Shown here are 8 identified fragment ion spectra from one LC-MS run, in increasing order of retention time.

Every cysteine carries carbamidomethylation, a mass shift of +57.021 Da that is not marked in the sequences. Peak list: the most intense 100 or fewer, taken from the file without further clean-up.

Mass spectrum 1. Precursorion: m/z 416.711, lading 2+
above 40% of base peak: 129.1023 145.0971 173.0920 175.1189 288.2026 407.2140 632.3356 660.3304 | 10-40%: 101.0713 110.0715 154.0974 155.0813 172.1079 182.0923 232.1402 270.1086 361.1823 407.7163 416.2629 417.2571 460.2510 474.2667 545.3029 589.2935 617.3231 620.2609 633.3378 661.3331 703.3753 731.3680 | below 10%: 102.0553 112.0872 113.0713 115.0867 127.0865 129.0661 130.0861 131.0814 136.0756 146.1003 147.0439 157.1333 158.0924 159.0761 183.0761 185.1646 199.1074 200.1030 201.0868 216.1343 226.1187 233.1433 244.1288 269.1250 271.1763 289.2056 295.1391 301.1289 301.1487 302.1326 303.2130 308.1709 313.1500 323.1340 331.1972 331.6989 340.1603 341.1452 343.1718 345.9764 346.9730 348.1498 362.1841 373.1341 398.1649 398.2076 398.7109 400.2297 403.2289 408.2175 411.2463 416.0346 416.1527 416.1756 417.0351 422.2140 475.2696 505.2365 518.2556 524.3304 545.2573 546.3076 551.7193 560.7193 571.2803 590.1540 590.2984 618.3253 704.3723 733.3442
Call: TAAEGDIR 0.99
Peak identities: imm(E) 102.0553, imm(R-NH3) 112.0872, a2 145.0971, a2 iso1 146.1003, b2-H2O 155.0813, y1-NH3 158.0924, b2 173.0920, y1 175.1189, internal AE-H2O 183.0761, internal AE 201.0868, a3 216.1343, b3-H2O 226.1187, b3 244.1288, y2-NH3 271.1763, y2 288.2026, y2 iso1 289.2056, internal AEGD 373.1341, y3 403.2289, y4 460.2510, y5-H2O 571.2803, y5 589.2935, y5 iso1 590.2984, y6 660.3304, y6 iso1 661.3331, y7 731.3680

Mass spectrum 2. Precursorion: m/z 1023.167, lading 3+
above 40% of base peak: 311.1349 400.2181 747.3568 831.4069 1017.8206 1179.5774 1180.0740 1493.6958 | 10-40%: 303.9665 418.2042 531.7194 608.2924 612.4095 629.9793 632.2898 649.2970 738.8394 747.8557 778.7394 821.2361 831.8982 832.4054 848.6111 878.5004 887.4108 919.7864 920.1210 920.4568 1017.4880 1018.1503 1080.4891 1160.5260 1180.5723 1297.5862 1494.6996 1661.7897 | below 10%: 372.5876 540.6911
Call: [Gln->pyro-Glu]-QAQPSSKPASDVVQPAPVHTQGQVNDENR 0.90
Peak identities: b3 311.1349, internal PSSK 400.2181, y3 418.2042, y11++ 649.2970, y13-NH3++ 738.8394, y13++ 747.3568, y13++ iso1 747.8557, y15++ 831.4069, y26+++ 919.7864, y26+++ iso1 920.1210, y26+++ iso2 920.4568, prec-NH3+++ 1017.4880, prec-NH3+++ iso1 1017.8206, prec-NH3+++ iso2 1018.1503, b11 1080.4891, y10 1160.5260, y11 1297.5862, y13 1493.6958, y13 iso1 1494.6996, y15 1661.7897

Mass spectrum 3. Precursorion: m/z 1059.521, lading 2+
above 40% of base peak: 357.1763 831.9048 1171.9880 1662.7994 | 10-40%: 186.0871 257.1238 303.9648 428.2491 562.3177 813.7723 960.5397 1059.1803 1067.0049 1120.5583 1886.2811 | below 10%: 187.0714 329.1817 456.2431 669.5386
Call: VAGEVPESTQCPSLTSLNTK 0.90
Peak identities: internal GE 187.0714, a4 329.1817, b4 357.1763, a5 428.2491, b5 456.2431, y5 562.3177, y15++ 831.9048, y9 960.5397, y10 1120.5583, y15 1662.7994

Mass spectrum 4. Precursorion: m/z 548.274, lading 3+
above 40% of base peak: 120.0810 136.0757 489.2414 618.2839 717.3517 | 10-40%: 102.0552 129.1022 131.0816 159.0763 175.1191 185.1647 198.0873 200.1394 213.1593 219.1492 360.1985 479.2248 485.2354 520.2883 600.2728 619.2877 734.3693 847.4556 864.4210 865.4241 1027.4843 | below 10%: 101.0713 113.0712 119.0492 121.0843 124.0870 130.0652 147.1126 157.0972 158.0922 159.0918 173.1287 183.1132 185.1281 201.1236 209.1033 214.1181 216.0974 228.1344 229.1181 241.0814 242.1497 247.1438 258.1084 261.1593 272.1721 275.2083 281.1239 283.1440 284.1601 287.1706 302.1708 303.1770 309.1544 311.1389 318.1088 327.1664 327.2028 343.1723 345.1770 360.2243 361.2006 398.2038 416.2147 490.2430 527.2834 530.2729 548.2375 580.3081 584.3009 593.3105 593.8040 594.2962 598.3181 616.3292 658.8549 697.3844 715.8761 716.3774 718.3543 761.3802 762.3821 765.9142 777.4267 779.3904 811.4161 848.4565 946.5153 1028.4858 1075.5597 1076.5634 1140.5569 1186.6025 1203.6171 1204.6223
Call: ASGVTSLYFVEEGQR 0.99
Peak identities: imm(Q) 101.0713, imm(E) 102.0552, imm(F) 120.0810, imm(F) iso1 121.0843, internal GV-CO 129.1022, a2 131.0816, imm(Y) 136.0757, internal GV 157.0972, y1-NH3 158.0922, b2 159.0763, internal VT-CO 173.1287, y1 175.1191, internal VT-H2O 183.1132, b3-H2O 198.0873, internal VT 201.1236, b3 216.0974, internal FV-CO 219.1492, internal VE 229.1181, internal FV 247.1438, internal YF-CO 283.1440, internal TSL-H2O 284.1601, internal TSL 302.1708, y2 303.1770, internal YF 311.1389, y3-NH3 343.1723, internal SGVT 345.1770, y3 360.1985, y3 iso1 361.2006, b5-H2O 398.2038, b5 416.2147, b6-H2O 485.2354, y4 489.2414, y4 iso1 490.2430, b7-H2O 598.3181, y5-H2O 600.2728, b7 616.3292, y5 618.2839, y5 iso1 619.2877, y6 717.3517, y6 iso1 718.3543, b8-H2O 761.3802, b8-H2O iso1 762.3821, b8 779.3904, y7 864.4210, y7 iso1 865.4241, y8 1027.4843, y8 iso1 1028.4858, y9 1140.5569

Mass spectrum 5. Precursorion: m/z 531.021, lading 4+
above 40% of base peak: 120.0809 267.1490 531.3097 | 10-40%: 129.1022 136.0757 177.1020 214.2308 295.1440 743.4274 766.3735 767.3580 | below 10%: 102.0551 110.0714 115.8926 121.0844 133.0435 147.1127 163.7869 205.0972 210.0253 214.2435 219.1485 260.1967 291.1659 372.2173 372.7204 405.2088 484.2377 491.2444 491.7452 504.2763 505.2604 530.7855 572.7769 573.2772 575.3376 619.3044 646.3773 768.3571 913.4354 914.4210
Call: KIHALCEEYFSPASLDLK 0.90
Peak identities: imm(E) 102.0551, imm(H) 110.0714, imm(F) 120.0809, imm(F) iso1 121.0844, y1-H2O 129.1022, imm(C(cam)) 133.0435, imm(Y) 136.0757, y1 147.1127, y2 260.1967, y7++ 372.2173, y7++ iso1 372.7204, internal PASLD 484.2377, b8++ 491.2444, b8++ iso1 491.7452, b9++ 572.7769, b9++ iso1 573.2772, y5 575.3376, y6 646.3773, y7 743.4274

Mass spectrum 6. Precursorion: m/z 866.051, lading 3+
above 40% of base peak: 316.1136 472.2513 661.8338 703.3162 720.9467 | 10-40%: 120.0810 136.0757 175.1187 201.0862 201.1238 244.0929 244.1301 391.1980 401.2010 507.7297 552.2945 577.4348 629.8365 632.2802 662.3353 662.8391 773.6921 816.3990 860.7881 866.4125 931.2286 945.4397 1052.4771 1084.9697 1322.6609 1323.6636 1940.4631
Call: AEDLPGPAFENYEAM[Oxidation]ELACPAER 0.90
Peak identities: imm(F) 120.0810, imm(Y) 136.0757, y1 175.1187, b2 201.0862, internal EN 244.0929, b3 316.1136, y4 472.2513, y5 632.2802, y6 703.3162, y7 816.3990, y8 945.4397

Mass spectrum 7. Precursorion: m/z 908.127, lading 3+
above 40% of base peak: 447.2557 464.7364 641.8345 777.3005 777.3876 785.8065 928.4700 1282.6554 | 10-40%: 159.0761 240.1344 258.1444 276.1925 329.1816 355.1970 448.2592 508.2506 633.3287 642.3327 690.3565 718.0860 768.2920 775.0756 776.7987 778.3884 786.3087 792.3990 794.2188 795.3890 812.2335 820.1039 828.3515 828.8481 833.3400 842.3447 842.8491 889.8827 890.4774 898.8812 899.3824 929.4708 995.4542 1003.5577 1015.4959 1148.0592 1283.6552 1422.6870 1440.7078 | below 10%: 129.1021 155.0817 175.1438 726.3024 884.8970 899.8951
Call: ASVAVSSFEHAGPSLPGLSPGACSLPAR 0.90
Peak identities: internal GP 155.0817, b2 159.0761, b3-H2O 240.1344, b3 258.1444, b4 329.1816, internal GPSL 355.1970, y9++ 464.7364, b10++ 508.2506, y13++ 641.8345, y13++ iso1 642.3327, y9 928.4700, y9 iso1 929.4708, y23++ 1148.0592, y13 1282.6554, y13 iso1 1283.6552, b15-H2O 1422.6870, b15 1440.7078

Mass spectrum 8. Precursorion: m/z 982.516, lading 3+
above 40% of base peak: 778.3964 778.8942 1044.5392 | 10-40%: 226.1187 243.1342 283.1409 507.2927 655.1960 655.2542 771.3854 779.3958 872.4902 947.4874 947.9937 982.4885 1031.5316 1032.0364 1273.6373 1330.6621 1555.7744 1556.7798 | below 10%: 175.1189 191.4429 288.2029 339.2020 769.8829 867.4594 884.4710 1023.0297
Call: EILSQEALPAPLGAPQGGTAGDTQQQVLR 0.90
Peak identities: y1 175.1189, internal PQ 226.1187, b2 243.1342, internal PQG 283.1409, y2 288.2029, internal APLG 339.2020, internal PAPLGA 507.2927, y15-NH3++ 769.8829, b7 771.3854, y15++ 778.3964, y15++ iso1 778.8942, y15++ iso2 779.3958, y7 872.4902, b8 884.4710, y19++ 947.4874, y19++ iso1 947.9937, y21-NH3++ 1023.0297, y21++ 1031.5316, y21++ iso1 1032.0364, y9 1044.5392, y12 1273.6373, y13 1330.6621, y15 1555.7744, y15 iso1 1556.7798

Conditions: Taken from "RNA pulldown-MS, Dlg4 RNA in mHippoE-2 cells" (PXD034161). The origin of the sample is Mus musculus. Biotinylated synthetic RNA baits (A or m6A) on streptavidin-agarose incubated with mHippoE-2 cell lysate, washed at least five times, eluted with free biotin; LC-MS/MS on Q Exactive HF. Experimental condition: strain: mHippoE-2; material: hippocampal cell line lysate; extract: RNA pulldown, streptavidin-agarose, biotin elution. Protease used: trypsin. Analysis was carried out on Q Exactive HF.